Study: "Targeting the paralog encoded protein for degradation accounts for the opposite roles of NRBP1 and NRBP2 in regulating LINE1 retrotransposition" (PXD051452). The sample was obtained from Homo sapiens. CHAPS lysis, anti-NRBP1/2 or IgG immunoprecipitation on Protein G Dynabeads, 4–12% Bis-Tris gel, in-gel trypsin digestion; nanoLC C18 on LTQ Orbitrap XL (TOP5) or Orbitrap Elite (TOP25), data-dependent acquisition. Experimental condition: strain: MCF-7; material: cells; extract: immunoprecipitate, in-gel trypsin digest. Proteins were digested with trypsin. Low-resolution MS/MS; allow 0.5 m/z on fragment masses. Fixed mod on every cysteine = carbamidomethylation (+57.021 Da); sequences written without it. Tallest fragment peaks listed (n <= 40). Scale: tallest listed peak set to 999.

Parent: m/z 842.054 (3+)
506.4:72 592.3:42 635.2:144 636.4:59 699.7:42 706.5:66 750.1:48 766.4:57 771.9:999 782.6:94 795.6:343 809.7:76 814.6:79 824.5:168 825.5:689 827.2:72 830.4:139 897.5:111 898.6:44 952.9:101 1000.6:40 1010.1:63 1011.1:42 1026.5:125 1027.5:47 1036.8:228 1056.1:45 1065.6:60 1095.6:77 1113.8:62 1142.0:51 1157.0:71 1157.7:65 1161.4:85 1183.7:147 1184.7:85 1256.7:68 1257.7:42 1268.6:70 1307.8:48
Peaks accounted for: 506.4: y6 | 782.6: y8 +FE | 897.5: y9 +D | 1026.5: y10 +E | 1268.6: y13 +GGQ | 706.5: y14^2 +E(me) | 636.4: b5 | 1000.6: b8 +HNL | 1113.8: b9 +L | 1256.7: b10 +E(me) | 750.1: b13^2 +GGQ | 814.6: b14^2 +E | 1010.1: b17^2 +DFE | 1161.4: b21^2 | 1095.6: b9-H2O | 635.2: y13^2 or y7 | 898.6: y9 M+1 | 1027.5: y10 M+1 | 1257.7: b10 M+1
Candidates, best first:
1) EIETYHNLLE(me)GGQEDFESSGAGK, probability 75%
2) EIETYHNLLEGGQE(me)DFESSGAGK, probability 10%
Protein match: Keratin, type I cytoskeletal 9 (KRT9, P35527); Protein's organism: Homo sapiens; Measured neutral mass: 2523.140 Da